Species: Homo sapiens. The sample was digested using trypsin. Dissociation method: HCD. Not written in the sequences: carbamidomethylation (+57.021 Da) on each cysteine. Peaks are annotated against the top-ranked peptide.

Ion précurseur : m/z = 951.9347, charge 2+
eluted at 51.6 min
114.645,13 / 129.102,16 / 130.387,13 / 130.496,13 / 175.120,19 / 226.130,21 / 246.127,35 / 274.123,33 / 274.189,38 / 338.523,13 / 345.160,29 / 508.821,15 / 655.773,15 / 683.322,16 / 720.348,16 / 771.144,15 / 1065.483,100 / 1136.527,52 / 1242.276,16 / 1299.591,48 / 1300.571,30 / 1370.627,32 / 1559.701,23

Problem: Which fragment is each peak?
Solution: y_1 (175.12), a_2 (246.13), b_2 (274.12), y_2 (274.19), b_3 (345.16), y_9 (1065.48), y_10 (1136.53), y_11 (1299.59), y_12 (1370.63)

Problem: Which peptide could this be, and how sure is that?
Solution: CLASTAYAPEATDYDVR
Reliability: 0.99

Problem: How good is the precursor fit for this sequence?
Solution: The calculated m/z comes out at 951.9305, for an error of +4.4 ppm.